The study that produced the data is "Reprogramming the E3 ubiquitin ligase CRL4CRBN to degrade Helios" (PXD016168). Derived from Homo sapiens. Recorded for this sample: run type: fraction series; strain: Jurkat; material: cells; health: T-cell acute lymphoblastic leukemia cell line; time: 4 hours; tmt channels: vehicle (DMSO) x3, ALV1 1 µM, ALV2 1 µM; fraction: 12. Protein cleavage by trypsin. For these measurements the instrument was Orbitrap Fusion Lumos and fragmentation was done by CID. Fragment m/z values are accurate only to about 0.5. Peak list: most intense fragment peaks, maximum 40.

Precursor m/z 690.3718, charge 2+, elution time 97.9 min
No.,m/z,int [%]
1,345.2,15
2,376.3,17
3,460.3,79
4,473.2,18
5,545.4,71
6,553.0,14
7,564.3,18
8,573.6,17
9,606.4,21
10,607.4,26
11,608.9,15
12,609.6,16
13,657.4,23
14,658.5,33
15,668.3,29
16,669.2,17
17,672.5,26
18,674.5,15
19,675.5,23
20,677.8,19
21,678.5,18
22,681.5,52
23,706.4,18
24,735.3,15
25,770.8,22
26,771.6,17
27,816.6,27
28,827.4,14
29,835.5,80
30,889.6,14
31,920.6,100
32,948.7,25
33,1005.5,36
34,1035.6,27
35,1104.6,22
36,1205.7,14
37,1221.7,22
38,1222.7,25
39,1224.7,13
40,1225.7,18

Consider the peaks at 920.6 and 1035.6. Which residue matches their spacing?
Gap: 115.0 | Match: aspartate (D) | Residue mass: 115.0

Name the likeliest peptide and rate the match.
[+229.1629]-DDFVELGVTR
Assignment confidence: 0.99

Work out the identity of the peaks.
b_1 345.2
b_2 460.3
y_5 545.4
b_3 607.4
y_6-NH3 657.4
y_6 674.5
precursor-H2O 2+ 681.5
b_4 706.4
b_5 835.5
y_8 920.6
b_6 948.7
b_7 1005.5
y_9 1035.6
b_8 1104.6
b_9 1205.7

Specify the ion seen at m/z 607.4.
That's b_3 at m/z 607.4, in other words the first 3 residues (DDF), charge 1+.

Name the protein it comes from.
SH3 and multiple ankyrin repeat domains protein 3 (SHANK3, Q9BYB0), residues 1780 to 1789.

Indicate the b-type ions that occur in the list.
b1, b2, b3, b4, b5, b6, b7, b8 and b9.

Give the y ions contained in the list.
y5, y6, y8 and y9.